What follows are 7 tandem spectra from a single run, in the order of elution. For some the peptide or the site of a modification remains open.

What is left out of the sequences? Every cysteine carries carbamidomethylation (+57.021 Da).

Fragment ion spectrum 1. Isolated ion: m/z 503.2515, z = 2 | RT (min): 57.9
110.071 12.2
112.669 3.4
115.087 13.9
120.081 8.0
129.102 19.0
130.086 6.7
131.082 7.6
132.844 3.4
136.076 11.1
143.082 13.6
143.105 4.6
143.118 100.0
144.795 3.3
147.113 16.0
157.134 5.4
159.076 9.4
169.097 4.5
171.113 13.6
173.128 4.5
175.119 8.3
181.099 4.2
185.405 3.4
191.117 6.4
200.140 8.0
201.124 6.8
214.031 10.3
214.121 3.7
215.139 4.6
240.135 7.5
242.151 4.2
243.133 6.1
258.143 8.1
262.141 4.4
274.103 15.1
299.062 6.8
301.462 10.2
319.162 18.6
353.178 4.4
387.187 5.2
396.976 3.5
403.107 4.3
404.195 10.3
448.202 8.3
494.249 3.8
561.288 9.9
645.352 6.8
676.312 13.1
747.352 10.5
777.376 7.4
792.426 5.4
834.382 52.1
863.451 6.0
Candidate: GISADLEGDK selected as M+1 99%
Backbone bonds with an ion: 8 of 9
Peak identities: 129.102 = y1-H2O; 130.086 = y1-NH3; 131.082 = SA-CO internal; 143.118 = a2; 147.113 = y1; 159.076 = SA internal; 171.113 = b2; 173.128 = IS-CO internal; 201.124 = IS internal; 215.139 = LE-CO internal; 240.135 = b3-H2O; 243.133 = LE internal; 258.143 = b3; 262.141 = y2; 274.103 = SAD internal; 319.162 = y3; 387.187 = ISAD internal; 448.202 = y4; 561.288 = y5; 676.312 = y6; 747.352 = y7; 834.382 = y8

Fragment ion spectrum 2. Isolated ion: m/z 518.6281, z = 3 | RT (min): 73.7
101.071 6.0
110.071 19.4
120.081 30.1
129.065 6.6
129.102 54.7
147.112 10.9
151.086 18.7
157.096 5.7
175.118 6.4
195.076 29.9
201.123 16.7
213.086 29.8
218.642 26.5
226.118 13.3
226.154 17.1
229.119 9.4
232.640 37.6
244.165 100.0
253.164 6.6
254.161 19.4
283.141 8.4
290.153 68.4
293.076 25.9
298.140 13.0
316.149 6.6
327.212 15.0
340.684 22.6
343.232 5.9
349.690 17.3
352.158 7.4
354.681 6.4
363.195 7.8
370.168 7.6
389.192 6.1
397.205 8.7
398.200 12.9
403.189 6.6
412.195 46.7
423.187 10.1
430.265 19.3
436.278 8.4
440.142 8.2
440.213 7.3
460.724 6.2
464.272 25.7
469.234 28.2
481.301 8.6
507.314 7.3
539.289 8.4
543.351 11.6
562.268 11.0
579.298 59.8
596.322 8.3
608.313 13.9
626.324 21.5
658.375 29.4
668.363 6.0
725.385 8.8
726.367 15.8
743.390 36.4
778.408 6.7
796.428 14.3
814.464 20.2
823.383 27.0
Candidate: GAKPQGSLGVDISVPK selected as M+1 99%
Backbone bonds with an ion: 11 of 15
Peak identities: 101.071 = a2; 120.081 = b3-H2O²⁺; 129.065 = b2; 129.102 = y1-H2O; 147.112 = y1; 226.154 = y2-H2O; 244.165 = y2; 283.141 = PQG internal; 298.140 = DIS-H2O internal; 316.149 = DIS internal; 343.232 = y3; 370.168 = PQGS internal; 430.265 = y4; 539.289 = b6; 543.351 = y5; 608.313 = b7-H2O; 626.324 = b7; 658.375 = y6; 796.428 = b9; 814.464 = y8

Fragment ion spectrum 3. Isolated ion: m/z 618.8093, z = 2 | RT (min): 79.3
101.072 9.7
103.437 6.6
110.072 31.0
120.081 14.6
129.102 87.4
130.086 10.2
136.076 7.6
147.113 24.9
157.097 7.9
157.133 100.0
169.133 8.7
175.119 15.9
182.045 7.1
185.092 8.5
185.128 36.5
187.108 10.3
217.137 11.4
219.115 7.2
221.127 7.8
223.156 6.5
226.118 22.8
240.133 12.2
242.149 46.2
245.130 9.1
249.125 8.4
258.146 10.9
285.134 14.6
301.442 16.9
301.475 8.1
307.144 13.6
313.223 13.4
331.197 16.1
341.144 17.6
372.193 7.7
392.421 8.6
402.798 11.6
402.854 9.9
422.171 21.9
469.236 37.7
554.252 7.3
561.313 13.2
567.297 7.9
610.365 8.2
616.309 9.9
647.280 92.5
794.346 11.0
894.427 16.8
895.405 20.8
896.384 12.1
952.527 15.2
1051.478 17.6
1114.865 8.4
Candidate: AIGVTFPQDKC selected as M+1 99%
Backbone bonds with an ion: 7 of 10
Peak identities: 101.072 = imm Q; 120.081 = imm F; 157.133 = a2; 185.128 = b2; 240.133 = GVT-H2O internal; 242.149 = b3; 258.146 = GVT internal; 307.144 = y2; 341.144 = PQD internal; 422.171 = y3; 469.236 = PQDK internal; 647.280 = y5; 794.346 = y6; 895.405 = y7; 1051.478 = y9

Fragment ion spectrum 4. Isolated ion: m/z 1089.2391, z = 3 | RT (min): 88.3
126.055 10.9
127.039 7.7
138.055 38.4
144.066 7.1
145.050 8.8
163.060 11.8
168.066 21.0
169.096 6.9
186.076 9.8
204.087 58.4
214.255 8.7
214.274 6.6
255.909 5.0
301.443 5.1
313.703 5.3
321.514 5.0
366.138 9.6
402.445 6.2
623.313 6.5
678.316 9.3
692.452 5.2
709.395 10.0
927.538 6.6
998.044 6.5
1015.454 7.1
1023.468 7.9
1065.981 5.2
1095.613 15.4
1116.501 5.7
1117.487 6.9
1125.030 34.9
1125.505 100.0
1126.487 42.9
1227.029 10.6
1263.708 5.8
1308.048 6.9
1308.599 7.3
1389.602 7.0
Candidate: SAPAAATAPSVKDEAPLPDGPGPAPAPAGGQSLVAK selected as M+2 60%
Peak identities: 623.313 = b8-H2O; 709.395 = y16²⁺; 927.538 = y10; 1095.613 = y12; 1263.708 = y14

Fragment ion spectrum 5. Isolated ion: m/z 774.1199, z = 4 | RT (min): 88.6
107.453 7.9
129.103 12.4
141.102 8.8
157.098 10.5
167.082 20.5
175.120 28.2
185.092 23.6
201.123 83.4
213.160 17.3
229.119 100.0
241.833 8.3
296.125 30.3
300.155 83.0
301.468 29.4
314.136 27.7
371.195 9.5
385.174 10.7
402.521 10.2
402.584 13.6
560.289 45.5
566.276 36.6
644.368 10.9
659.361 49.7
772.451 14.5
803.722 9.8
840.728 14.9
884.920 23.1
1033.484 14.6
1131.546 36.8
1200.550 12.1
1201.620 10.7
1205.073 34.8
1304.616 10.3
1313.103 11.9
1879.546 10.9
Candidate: DLAAPSEPSESVQEHTVDGENQIVFTHR selected as M+1 90%
Backbone bonds with an ion: 9 of 27
Peak identities: 157.098 = PS-CO internal; 167.082 = PS-H2O internal; 175.120 = y1; 185.092 = PS internal; 201.123 = a2; 213.160 = IV internal; 229.119 = b2; 296.125 = PSE-H2O internal; 300.155 = b3; 314.136 = PSE internal; 371.195 = b4; 385.174 = APSE internal; 560.289 = y4; 659.361 = y5; 772.451 = y6; 803.722 = y21³⁺; 1205.073 = y21²⁺; 1304.616 = y23-NH3²⁺; 1313.103 = y23²⁺

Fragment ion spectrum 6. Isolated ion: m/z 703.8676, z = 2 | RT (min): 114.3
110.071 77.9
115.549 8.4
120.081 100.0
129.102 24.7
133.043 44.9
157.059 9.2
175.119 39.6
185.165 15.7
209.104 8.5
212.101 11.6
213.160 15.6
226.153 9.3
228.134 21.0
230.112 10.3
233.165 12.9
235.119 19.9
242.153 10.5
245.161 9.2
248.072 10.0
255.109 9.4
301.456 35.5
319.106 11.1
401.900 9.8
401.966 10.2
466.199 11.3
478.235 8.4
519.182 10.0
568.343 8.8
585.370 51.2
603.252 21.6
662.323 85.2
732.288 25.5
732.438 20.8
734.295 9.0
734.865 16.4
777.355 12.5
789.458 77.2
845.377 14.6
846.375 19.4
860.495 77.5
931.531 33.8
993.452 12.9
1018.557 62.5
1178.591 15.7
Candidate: GGLCSAAGFPSLLR selected as M+1 99%
Backbone bonds with an ion: 8 of 13
Peak identities: 120.081 = imm F; 133.043 = imm C(cam); 175.119 = y1; 212.101 = SAA-H2O internal; 228.134 = b3; 230.112 = SAA internal; 319.106 = CSA internal; 568.343 = y5-NH3; 585.370 = y5; 732.438 = y6; 789.458 = y7; 860.495 = y8; 931.531 = y9; 1018.557 = y10; 1178.591 = y11

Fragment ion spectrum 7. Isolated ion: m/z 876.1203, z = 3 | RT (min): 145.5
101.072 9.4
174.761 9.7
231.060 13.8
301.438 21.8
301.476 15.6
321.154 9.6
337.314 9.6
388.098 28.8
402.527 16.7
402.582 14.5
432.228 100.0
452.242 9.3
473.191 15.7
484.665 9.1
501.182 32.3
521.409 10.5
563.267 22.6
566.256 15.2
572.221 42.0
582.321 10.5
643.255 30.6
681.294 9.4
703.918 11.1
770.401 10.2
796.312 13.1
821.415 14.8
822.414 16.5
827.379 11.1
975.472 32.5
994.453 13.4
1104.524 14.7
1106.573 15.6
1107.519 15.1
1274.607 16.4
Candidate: GPTTVGGSLPGISVQGLEGNLQMPGMK selected as M+1 60%
Peak identities: 101.072 = imm Q; 432.228 = y4; 563.267 = y5; 582.321 = PGISVQ internal; 770.401 = b9; 975.472 = y9; 1104.524 = y10; 1106.573 = b13-H2O; 1274.607 = y12

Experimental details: The specimen is from Sus scrofa domesticus. Digestion enzyme: trypsin. MS instrument: Q Exactive HF | fragmentation: HCD.